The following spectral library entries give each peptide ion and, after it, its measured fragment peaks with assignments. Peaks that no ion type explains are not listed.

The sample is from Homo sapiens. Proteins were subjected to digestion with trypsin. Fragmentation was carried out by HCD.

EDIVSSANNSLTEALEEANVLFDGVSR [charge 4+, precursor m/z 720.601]
680.337 <1.000> "y6"; 793.421 <0.938> "y7"
418.242 <0.428> "y4"; 533.269 <0.379> "y5"
358.161 <0.304> "b3"; 245.077 <0.217> "b2"
1006.533 <0.190> "y9"; 892.490 <0.145> "y8"
1077.571 <0.137> "y10"; 439.218 <0.130> "b4-18"
340.151 <0.126> "b3-18"; 457.229 <0.125> "b4"
1206.610 <0.097> "y11"; 262.151 <0.094> "y2"
302.136 <0.091> "internal TEA"; 120.081 <0.091> "Imm-F"
1335.651 <0.089> "y12"; 259.093 <0.082> "internal EE"
243.134 <0.076> "internal LE"; 186.088 <0.074> "internal AN"
999.435 <0.073> "b10-18"; 526.257 <0.067> "b5-18"
227.067 <0.065> "b2-18"; 231.098 <0.064> "internal TE"
397.215 <0.054> "y7^2"; 175.119 <0.053> "y1"
443.212 <0.049> "internal EALE"; 415.217 <0.041> "internal DIVS"
315.129 <0.038> "internal EAN"; 372.178 <0.037> "internal LEE"
816.375 <0.037> "b8"; 702.336 <0.037> "b7"
297.119 <0.036> "internal EAN-18"; 215.139 <0.035> "internal LT"
613.284 <0.035> "b6-18"; 1431.662 <0.035> "b14"
185.128 <0.034> "internal AL"; 330.129 <0.033> "internal EEA"
Confidence: confident, 99%

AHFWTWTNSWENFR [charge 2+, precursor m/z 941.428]
209.103 <1.000> "b2"; 356.173 <0.534> "b3"
1340.610 <0.281> "y10"; 1526.680 <0.281> "y11"
1239.555 <0.260> "y9"; 1673.753 <0.220> "y12"
120.081 <0.194> "Imm-F"; 1053.475 <0.172> "y8"
175.119 <0.130> "y1"; 110.072 <0.112> "Imm-H"
181.108 <0.092> "a2"; 338.160 <0.049> "b3-18"
838.377 <0.048> "y6"; 285.133 <0.043> "internal HF"
159.091 <0.040> "Imm-W"; 436.230 <0.040> "y3"
1036.454 <0.032> "y8-17"
Confidence: confident, 99%